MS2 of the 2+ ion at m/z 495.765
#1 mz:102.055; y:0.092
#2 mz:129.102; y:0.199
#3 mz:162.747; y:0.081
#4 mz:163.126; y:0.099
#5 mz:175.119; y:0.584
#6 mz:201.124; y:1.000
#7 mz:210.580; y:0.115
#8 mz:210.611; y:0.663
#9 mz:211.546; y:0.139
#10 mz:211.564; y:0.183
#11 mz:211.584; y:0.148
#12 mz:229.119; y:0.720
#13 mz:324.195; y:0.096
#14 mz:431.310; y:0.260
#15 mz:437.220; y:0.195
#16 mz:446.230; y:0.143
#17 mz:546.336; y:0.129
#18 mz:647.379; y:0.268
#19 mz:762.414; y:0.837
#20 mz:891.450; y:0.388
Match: VEDTDKKR
Chance of being right: 0.99
Not ruled out: none found
Bonds covered: 6 of 7
Source protein: Glutamate--tRNA ligase (gltX, P22250)
Position in protein: 43-50
Taxon: Bacillus subtilis
Order taken from the database: none
Fragment matches:
* 175.119 = y1
* 431.310 = y3
* 546.336 = y4
* 647.379 = y5
* 324.195 = y5++
* 762.414 = y6
* 891.450 = y7
* 446.230 = y7++
* 229.119 = b2
* 437.220 = y7-H2O++
* 201.124 = a2
* 102.055 = imm(E)

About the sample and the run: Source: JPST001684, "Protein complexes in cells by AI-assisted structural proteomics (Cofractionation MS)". organism=Bacillus subtilis subsp. subtilis str. 168. Sample details: strain: 168. Cleavage enzyme: trypsin. Acquisition instrument: Q Exactive.